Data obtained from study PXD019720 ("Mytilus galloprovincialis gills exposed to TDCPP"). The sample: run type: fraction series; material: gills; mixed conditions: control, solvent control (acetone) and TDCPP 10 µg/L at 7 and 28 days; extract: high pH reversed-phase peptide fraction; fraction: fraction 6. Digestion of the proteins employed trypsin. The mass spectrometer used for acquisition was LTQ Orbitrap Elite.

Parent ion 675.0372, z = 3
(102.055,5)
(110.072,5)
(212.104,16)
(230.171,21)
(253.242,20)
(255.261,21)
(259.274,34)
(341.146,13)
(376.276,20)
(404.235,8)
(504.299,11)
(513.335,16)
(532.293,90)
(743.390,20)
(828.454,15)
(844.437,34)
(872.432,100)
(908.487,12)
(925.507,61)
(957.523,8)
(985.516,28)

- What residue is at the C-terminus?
  Lysine (K).

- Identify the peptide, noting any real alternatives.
  (+229.16)-SSQPNEILPSNNHK(+229.16) (confidence 0.99)

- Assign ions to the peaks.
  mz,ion
376.276,y_1
513.335,y_2
828.454,y_5
925.507,y_6
404.235,b_2
532.293,b_3
743.390,b_5
872.432,b_6
985.516,b_7
908.487,y_6-NH3
504.299,a_3
844.437,a_6
957.523,a_7
212.104,PN internal
341.146,PNE internal
102.055,immonium E
110.072,immonium H
230.171,intact tag

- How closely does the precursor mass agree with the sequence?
  The theoretical value, m/z 675.0373, yields a relative error of -0.1 ppm.

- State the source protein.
  SCP domain-containing protein (MGAL_10B029064, A0A8B6EJQ6), residues 88 to 101.

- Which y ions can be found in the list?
  y1, y2, y5 and y6.

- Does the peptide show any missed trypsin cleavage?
  The peptide contains none.